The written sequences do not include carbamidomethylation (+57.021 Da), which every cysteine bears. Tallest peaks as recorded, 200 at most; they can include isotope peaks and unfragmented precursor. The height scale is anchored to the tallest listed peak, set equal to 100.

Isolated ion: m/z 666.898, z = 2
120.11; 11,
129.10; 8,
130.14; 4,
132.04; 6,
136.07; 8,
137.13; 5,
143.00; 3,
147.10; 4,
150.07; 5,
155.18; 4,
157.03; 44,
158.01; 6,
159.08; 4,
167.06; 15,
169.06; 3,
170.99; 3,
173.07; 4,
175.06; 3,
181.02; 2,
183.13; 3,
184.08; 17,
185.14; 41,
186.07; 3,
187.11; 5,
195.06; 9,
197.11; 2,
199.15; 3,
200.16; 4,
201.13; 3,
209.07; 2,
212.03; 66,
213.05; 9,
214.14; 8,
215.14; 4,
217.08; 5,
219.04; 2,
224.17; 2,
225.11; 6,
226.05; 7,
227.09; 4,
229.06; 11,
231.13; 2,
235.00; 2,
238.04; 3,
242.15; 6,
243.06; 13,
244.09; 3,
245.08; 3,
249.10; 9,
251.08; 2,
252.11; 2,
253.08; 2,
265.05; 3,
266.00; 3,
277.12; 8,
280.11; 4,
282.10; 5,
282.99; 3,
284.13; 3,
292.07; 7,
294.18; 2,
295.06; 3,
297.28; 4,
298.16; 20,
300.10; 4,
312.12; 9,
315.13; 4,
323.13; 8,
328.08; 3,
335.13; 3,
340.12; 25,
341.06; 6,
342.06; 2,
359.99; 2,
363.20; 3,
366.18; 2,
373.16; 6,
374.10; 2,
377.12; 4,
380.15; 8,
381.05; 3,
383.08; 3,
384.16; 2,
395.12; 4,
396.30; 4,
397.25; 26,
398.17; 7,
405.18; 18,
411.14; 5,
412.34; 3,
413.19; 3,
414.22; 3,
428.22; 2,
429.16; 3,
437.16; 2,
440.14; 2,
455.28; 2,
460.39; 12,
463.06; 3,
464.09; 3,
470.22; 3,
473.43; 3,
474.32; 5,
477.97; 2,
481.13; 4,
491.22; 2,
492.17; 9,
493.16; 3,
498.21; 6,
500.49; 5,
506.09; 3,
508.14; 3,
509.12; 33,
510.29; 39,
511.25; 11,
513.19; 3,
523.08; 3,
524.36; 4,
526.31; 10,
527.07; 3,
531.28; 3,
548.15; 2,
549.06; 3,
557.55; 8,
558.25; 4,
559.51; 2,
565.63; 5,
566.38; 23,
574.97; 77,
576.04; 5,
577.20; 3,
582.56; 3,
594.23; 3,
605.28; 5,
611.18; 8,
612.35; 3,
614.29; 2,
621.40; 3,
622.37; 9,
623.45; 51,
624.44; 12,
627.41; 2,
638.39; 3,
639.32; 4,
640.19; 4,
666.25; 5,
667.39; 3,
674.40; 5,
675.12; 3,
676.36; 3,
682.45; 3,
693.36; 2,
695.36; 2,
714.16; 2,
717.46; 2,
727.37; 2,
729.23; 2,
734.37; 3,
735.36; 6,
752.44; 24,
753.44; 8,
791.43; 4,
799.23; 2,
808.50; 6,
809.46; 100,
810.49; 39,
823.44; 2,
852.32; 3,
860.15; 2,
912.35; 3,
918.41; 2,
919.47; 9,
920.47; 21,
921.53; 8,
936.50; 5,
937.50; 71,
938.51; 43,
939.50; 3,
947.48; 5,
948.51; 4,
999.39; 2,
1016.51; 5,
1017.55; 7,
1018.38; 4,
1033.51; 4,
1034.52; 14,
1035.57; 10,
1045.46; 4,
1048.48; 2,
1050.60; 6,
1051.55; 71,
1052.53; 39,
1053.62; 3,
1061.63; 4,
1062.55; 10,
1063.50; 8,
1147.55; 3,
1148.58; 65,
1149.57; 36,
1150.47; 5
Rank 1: AIPNQGEILVIR(+10)
Confidence: high, 99%
Modified residues: a heavy SILAC label on R12; Chemical formula: C53[13C]6H103N13[15N]4O17; Monoisotopic mass: 1331.7801 Da; Explained intensity: 56%; From protein: Dynamin-2 (DNM2, P50570); Residues: 511-522; Protein's organism: Homo sapiens; Measured neutral mass: 1331.781 Da
Fragment annotation:
y7	809.46
y10^2	574.97
y8	937.50
y9	1051.55
y10	1148.58
y5	623.45
a2	157.03
y8 iso1	938.51
y1 or b2	185.14
y4	510.29
y7 iso1	810.49
y9 iso1	1052.53
y10 iso1	1149.57
y3	397.25
y6	752.44
y8-NH3	920.47
y2	298.16
y7^2	405.18
b2-H2O or y1-H2O	167.06
y9-NH3	1034.52
y5 iso1	624.44
y8-H2O^2	460.39
y4 iso1	511.25
y9^2	526.31
b10	1035.57
y11-H2O^2	622.37
b9-NH3 or y8-H2O	919.47
y3-NH3	380.15
y8-NH3 iso1	921.53
y6 iso1	753.44
b10-H2O	1017.55
y3 iso1	398.17
b9	936.50
b3	282.10
y7-H2O	791.43
b10-H2O iso1	1018.38
y9-H2O	1033.51
y3-NH3 iso1	381.05
b8	823.44
b9-H2O	918.41

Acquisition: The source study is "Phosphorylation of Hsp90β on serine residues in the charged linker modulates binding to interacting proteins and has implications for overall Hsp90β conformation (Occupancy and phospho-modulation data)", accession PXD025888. The sample was prepared from Homo sapiens. What were the spectra measured on? Orbitrap Fusion. Fragment m/z values are accurate only to about 0.5.